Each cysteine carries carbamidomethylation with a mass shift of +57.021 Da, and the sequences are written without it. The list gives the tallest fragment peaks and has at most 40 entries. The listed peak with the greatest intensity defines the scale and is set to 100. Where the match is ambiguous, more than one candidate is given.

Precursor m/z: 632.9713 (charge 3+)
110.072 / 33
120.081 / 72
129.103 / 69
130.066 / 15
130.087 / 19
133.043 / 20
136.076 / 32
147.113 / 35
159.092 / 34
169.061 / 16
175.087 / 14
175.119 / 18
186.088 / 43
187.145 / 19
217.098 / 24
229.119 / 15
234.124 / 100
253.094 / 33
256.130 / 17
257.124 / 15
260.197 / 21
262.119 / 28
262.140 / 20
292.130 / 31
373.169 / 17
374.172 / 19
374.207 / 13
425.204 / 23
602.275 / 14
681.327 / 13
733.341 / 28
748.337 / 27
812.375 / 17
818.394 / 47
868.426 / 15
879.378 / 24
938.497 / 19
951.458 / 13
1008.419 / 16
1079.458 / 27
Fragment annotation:
- y1, 147.11
- y2, 262.14
- y3, 425.20
- y8, 938.50
- y12^2+, 733.34
- b2, 262.12
- y1-H2O, 129.10
- y1-NH3, 130.09
- a2, 234.12
- immonium H, 110.07
- immonium F, 120.08
- immonium C(cam), 133.04
- immonium Y, 136.08
Possible sequences:
1. NFGLCTEHTGNLKYDK (prob. 90%)
Modified residues: only the fixed ones
Formula: C82H125N23O27S
Precursor mass error: +4.5 ppm
Intensity explained: 46%
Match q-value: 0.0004
Observed mass: 1895.892 Da
Order not shown by the fragments: N1-F2, G3-L4, C5-H8, T9-K13

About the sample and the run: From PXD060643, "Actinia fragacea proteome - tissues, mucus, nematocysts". Species: Actinia fragacea. The protein sample was treated with trypsin for digestion. The mass spectrometer used was Q Exactive HF, with HCD as the fragmentation method.